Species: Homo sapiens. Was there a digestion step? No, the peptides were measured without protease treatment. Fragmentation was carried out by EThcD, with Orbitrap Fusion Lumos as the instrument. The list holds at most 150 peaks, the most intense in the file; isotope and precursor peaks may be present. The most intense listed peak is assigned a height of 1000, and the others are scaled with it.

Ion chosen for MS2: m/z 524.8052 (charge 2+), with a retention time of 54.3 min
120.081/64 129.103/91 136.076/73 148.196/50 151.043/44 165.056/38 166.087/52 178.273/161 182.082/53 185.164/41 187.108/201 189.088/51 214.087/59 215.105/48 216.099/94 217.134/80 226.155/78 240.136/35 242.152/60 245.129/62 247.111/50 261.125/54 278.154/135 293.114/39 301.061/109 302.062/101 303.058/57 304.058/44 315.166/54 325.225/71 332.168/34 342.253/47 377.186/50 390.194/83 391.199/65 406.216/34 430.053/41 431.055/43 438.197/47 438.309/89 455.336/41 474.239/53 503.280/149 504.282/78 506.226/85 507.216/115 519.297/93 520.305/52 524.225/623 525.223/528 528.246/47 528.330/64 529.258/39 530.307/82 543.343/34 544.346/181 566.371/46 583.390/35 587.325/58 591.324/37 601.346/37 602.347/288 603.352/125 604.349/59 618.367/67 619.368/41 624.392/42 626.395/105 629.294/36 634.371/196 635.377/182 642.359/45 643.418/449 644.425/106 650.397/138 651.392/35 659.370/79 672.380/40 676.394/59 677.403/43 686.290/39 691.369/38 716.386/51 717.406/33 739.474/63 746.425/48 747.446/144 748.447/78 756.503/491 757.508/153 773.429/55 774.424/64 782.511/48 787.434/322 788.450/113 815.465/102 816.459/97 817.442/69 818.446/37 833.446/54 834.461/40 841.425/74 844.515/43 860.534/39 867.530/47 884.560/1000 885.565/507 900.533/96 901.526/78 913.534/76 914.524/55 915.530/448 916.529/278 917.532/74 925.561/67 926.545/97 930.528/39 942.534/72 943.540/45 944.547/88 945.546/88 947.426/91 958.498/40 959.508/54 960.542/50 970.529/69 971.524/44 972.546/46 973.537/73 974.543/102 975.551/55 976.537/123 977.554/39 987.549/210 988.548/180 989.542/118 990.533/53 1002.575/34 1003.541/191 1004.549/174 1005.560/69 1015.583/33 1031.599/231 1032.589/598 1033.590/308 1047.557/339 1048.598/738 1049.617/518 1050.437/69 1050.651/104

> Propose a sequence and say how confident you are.
STIPKVLQY (secure)

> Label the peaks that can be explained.
imm. Y 136.076
y1 182.082
b2 189.088
y2-NH3 293.114
internal PKV 325.225
internal IPKV 438.309
y4-H2O 504.282
c5-H 543.343
c5 544.346
internal PKVLQ 566.371
b6 626.395
z5 634.371
z5+H 635.377
c6 643.418
c6 isotope 644.425
y5 650.397
b7 739.474
y6 747.446
y6 isotope 748.447
c7 756.503
c7 isotope 757.508
z7 844.515
y7 860.534
b8 867.530
c8 884.560
c8 isotope 885.565
y8-NH3 944.547
z8 945.546

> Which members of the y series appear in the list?
y1, y5, y6 and y7.

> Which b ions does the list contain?
b2, b6, b7 and b8.

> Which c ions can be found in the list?
c5, c6, c7 and c8.

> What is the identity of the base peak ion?
The peak at m/z 884.560 is the ion c8, which here means the first 8 residues (STIPKVLQ), charge 1+.